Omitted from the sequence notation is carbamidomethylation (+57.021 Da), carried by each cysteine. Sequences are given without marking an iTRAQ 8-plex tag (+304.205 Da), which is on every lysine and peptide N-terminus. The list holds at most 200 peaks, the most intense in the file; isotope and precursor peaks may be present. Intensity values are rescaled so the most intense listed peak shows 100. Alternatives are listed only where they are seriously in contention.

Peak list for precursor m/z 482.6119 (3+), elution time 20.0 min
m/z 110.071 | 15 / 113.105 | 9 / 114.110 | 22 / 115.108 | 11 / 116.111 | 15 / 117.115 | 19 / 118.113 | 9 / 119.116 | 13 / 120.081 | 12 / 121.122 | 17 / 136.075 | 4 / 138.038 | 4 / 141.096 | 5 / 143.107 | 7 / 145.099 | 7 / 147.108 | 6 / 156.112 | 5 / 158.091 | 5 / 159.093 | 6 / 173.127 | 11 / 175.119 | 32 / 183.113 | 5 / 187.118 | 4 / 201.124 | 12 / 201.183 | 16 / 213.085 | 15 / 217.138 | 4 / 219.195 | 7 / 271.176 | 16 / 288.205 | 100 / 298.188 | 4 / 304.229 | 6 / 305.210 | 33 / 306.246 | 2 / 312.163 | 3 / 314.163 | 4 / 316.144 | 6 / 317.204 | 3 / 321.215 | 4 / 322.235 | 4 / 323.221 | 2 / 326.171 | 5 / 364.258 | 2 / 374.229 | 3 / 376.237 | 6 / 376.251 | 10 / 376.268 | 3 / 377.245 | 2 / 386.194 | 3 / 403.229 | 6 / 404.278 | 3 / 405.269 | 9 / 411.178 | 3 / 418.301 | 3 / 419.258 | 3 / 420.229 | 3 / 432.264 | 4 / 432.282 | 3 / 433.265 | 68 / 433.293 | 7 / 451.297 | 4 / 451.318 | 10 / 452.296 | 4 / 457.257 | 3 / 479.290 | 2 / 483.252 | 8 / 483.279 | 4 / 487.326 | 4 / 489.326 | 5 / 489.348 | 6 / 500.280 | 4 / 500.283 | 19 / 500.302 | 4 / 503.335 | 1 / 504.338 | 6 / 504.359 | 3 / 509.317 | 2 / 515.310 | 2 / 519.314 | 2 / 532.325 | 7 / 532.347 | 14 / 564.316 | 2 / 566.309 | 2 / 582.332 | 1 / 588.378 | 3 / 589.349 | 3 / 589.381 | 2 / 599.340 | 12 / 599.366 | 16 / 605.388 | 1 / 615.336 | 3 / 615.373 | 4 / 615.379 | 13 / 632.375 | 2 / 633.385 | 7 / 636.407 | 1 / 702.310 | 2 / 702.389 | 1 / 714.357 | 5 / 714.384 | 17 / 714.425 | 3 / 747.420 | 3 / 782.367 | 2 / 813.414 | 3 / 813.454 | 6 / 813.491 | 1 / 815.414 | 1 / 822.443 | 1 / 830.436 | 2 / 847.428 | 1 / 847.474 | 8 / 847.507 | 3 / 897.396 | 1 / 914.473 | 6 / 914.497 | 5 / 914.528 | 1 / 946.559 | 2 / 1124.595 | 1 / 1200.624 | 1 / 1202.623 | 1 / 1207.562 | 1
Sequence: QVTVDVPDIR, probability 99%
Formula: C56[13C]7H108N17[15N]O20
Theoretical neutral mass: 1444.8192 Da
Intensity explained: 62%
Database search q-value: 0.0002
Neutral mass: 1444.814 Da
Residues whose order the peaks leave open: none
Assignments: 113.105 [tag reporter]; 114.110 [tag reporter]; 115.108 [tag reporter]; 116.111 [tag reporter]; 117.115 [tag reporter]; 118.113 [tag reporter]; 119.116 [tag reporter]; 121.122 [tag reporter]; 158.091 [y1-NH3]; 173.127 [internal VT-CO]; 175.119 [y1]; 183.113 [internal VT-H2O]; 201.124 [internal VT]; 213.085 [internal PD]; 271.176 [y2-NH3]; 288.205 [y2]; 305.210 [tag ion]; 326.171 [internal PDI]; 386.194 [y3-NH3]; 403.229 [y3]; 405.269 [a1]; 433.265 [b1]; 500.283 [y4]; 504.338 [a2]; 515.310 [b2-NH3]; 532.347 [b2]; 582.332 [y5-NH3]; 599.340 [y5]; 605.388 [a3]; 615.379 [b3-H2O]; 633.385 [b3]; 714.384 [y6]; 714.425 [b4-H2O]; 813.454 [y7]; 830.436 [b5-NH3]; 847.474 [b5]; 914.497 [y8]; 946.559 [b6]

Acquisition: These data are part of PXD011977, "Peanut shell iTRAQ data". Taxonomy: Arachis hypogaea. Sample conditions: run type: fraction series; material: shell; extract: high-pH reversed-phase peptide fraction; itraq channels: mixed treatment conditions. The protein sample was treated with trypsin for digestion. Instrument of acquisition: TripleTOF 5600.